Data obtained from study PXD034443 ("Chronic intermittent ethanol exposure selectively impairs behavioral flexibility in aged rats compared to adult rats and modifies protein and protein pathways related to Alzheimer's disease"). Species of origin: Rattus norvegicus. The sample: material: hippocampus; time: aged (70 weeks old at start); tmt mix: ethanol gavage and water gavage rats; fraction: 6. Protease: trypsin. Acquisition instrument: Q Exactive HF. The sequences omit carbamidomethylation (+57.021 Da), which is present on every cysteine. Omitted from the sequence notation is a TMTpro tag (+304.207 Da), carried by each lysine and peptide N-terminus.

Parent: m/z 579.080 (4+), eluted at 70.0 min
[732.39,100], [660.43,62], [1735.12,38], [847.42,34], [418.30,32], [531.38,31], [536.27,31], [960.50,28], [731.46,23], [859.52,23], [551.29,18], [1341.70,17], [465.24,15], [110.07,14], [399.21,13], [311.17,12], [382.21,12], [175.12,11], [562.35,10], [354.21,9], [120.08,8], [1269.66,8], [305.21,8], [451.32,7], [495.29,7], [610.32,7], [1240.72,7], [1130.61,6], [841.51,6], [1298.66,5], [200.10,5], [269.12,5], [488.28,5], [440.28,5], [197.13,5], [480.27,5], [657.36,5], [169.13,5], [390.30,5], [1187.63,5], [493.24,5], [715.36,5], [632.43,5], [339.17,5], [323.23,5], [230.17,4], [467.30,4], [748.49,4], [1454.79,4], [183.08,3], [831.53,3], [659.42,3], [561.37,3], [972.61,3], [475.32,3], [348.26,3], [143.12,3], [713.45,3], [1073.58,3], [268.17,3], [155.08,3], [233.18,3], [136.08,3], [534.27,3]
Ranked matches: {"LLEAQIAT(-h2o)GGIIDPVHSHR": "fairly confident"}
PTMs: dehydration on T8; Calculated monoisotopic mass: 2312.2926 Da; Backbone bonds with an ion: 15 of 18; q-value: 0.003
Matched peaks:
| m/z | ion |
|---|---|
| 110.07 | Imm-H |
| 155.08 | int AT(-h2o) |
| 169.13 | int PV-CO |
| 175.12 | y1 |
| 197.13 | int PV |
| 200.10 | int AQ |
| 268.17 | int IAT(-h2o) |
| 269.12 | int AT(-h2o)GG |
| 305.21 | intact tag |
| 311.17 | int T(-h2o)GGI |
| 390.30 | a1 |
| 399.21 | y3 |
| 418.30 | b1 |
| 531.38 | b2 |
| 536.27 | y4 |
| 632.43 | a3 |
| 660.43 | b3 |
| 713.45 | b4-H2O |
| 715.36 | y6-NH3 |
| 731.46 | b4 |
| 732.39 | y6 |
| 831.53 | a5 |
| 841.51 | b5-H2O |
| 847.42 | y7 |
| 859.52 | b5 |
| 960.50 | y8 |
| 972.61 | b6 |
| 1073.58 | y9 |
| 1130.61 | y10 |
| 1187.63 | y11 |
| 1240.72 | b10 |
| 1341.70 | y13 |
| 1454.79 | y14 |